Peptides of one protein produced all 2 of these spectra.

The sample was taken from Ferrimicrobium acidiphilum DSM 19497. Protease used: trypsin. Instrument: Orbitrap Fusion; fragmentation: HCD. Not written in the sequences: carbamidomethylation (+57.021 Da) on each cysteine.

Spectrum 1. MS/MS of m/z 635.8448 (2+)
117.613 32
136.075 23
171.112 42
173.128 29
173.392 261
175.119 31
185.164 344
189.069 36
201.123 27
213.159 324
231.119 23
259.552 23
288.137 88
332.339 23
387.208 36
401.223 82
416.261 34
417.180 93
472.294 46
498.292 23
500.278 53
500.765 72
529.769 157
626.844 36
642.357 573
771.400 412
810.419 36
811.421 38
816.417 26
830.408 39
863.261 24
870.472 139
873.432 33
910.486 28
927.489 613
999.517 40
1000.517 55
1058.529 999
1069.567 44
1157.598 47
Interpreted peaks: 175.119 [y1] | 416.261 [y3] | 642.357 [y5] | 771.400 [y6] | 870.472 [y7] | 927.489 [y8] | 1058.529 [y9] | 529.769 [y9++] | 1157.598 [y10] | 213.159 [b2] | 401.223 [b4] | 185.164 [a2] | 626.844 [parent-H2O++] | 189.069 [internal MG] | 288.137 [internal VMG] | 387.208 [internal VMGV] | 417.180 [internal MGVE]
Peptide: IVMGVEPEIQR
Probability correct: 99%

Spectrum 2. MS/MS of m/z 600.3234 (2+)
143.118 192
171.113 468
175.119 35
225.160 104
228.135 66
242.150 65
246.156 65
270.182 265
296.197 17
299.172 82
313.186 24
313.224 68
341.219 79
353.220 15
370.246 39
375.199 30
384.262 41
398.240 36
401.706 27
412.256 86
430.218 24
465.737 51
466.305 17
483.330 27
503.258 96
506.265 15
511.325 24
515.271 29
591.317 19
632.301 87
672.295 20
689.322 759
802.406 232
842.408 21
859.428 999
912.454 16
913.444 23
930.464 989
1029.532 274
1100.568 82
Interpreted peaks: 175.119 [y1] | 246.156 [y2] | 375.199 [y3] | 503.258 [y4] | 632.301 [y5] | 689.322 [y6] | 802.406 [y7] | 401.706 [y7++] | 859.428 [y8] | 430.218 [y8++] | 930.464 [y9] | 465.737 [y9++] | 1029.532 [y10] | 515.271 [y10++] | 1100.568 [y11] | 171.113 [b2] | 270.182 [b3] | 341.219 [b4] | 398.240 [b5] | 511.325 [b6] | 672.295 [y6-NH3] | 842.408 [y8-NH3] | 912.454 [y9-H2O] | 913.444 [y9-NH3] | 506.265 [y10-H2O++] | 143.118 [a2] | 313.224 [a4] | 370.246 [a5] | 483.330 [a6] | 591.317 [parent-H2O++] | 228.135 [internal VAG] | 242.150 [internal AVA] | 299.172 [internal AVAG]
Peptide: VAVAGLGEQEAR
Probability correct: 99%

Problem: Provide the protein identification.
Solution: Dihydrolipoyl dehydrogenase (pdhD1, A0A0D8FUU0).

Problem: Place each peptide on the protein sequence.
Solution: IVMGVEPEIQR (212-222), VAVAGLGEQEAR (360-371).

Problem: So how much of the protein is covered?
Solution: Sequence coverage: 23/478 residues, 5%.